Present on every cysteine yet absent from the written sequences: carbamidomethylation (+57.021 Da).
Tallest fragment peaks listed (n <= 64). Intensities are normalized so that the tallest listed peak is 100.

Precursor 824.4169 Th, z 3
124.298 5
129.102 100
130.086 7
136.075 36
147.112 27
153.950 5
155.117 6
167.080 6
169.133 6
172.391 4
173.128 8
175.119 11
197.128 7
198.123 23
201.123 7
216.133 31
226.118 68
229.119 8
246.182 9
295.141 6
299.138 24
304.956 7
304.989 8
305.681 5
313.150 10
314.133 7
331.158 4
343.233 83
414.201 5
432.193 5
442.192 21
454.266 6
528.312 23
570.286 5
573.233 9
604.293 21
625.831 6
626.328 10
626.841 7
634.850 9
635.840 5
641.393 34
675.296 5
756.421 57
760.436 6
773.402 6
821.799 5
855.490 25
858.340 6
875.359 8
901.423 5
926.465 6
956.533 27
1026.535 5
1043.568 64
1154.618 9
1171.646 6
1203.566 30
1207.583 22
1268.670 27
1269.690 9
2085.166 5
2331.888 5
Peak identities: y1 +K = 147.11, y2 +V = 246.18, y3 +P = 343.23, y5 +GQ = 528.31, y6 +L = 641.39, y7 +D = 756.42, y8 +V = 855.49, y9 +T = 956.53, y10 +S = 1043.57, y12 +PQ = 1268.67, y12^2 = 634.85, b2 +LS = 201.12, b11 = 1203.57, y1-H2O = 129.10, y1-NH3 = 130.09, y4-NH3 = 454.27, y10-NH3 = 1026.54, y11-NH3 = 1154.62, y12-H2O^2 = 625.83, y12-NH3^2 = 626.33, a2 = 173.13, internal PV-CO = 169.13, internal PV = 197.13, internal PQ-CO = 198.12, internal SK = 216.13, internal PQ = 226.12, internal DL = 229.12, internal PQS-H2O = 295.14, internal PQS = 313.15, internal PSE = 314.13, internal PSEQ = 442.19, internal PSEQM = 573.23
Best candidate: LSKPSEQMTSNPQSTVDLGQPVK
Match confidence: 99%
PTMs: none
Bond coverage: 11 of 22
Protein: Nucleolus and neural progenitor protein (Nepro, Q8R2U2)
Protein's organism: Mus musculus
Order taken from the database: L1-S2, K3-N11, P12-Q13, G19-Q20

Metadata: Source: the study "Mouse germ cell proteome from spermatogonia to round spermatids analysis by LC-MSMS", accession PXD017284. Species of origin: Mus musculus. enzyme=trypsin. Acquisition: HCD on Q Exactive HF.